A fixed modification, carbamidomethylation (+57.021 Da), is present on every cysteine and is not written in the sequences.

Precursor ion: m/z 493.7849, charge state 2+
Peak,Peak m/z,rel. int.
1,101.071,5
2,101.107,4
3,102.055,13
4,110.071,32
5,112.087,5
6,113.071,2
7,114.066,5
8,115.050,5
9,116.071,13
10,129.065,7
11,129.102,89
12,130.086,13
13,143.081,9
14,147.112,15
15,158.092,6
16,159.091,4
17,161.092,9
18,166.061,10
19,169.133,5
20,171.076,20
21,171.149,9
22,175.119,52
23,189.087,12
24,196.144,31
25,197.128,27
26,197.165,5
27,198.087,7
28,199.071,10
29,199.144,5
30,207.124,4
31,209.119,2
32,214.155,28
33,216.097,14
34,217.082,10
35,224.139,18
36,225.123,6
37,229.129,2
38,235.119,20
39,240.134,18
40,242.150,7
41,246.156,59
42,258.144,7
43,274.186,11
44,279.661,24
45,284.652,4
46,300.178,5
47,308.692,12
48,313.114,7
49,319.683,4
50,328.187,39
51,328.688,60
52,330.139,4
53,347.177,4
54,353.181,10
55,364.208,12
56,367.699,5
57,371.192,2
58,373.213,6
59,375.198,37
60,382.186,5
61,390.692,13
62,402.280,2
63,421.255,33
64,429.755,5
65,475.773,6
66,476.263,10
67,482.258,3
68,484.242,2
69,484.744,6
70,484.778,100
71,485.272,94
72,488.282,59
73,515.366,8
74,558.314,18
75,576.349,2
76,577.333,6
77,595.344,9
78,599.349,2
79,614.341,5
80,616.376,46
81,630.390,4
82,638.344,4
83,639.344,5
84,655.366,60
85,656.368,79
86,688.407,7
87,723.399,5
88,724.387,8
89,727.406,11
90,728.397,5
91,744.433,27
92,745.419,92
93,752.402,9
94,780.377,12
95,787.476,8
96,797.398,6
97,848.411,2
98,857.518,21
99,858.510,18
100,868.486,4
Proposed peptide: QIQ(deam)KLEAR, probability 0.50; or QLQ(deam)KLEAR, probability 0.50
Leucine and isoleucine cannot be told apart here.
Neutral mass: 985.555 Da
Fragment ions under the best match: 101.071 -> a1, 101.107 -> imm K, 102.055 -> imm E, 112.087 -> imm R-NH3, 158.092 -> y1-NH3, 175.119 -> y1, 214.155 -> a2, 224.139 -> b2-H2O, 225.123 -> b2-NH3, 229.129 -> y2-NH3, 242.150 -> b2, 246.156 -> y2, 258.144 -> int(Q(deam)K), 300.178 -> y5-NH3 2+, 308.692 -> y5 2+, 353.181 -> b3-H2O, 364.208 -> y6-H2O 2+, 371.192 -> b3, 373.213 -> y6 2+, 375.198 -> y3, 429.755 -> y7 2+, 482.258 -> b4-NH3, 484.778 -> prec-H2O 2+, 485.272 -> prec-NH3 2+, 488.282 -> y4, 595.344 -> b5-NH3, 599.349 -> y5-NH3, 616.376 -> y5, 723.399 -> b6-H2O, 724.387 -> b6-NH3, 727.406 -> y6-H2O, 728.397 -> y6-NH3, 745.419 -> y6, 858.510 -> y7

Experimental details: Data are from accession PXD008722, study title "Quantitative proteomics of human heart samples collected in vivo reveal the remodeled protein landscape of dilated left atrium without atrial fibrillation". Species sampled: Homo sapiens. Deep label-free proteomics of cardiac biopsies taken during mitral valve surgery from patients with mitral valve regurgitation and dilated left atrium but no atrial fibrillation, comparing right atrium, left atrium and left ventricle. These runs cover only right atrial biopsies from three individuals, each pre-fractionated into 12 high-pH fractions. Recorded for this sample: material: right atrium biopsy; clinical group: mitral valve regurgitation; fraction: 4. Protease used: trypsin. Data were collected with HCD fragmentation on Q Exactive.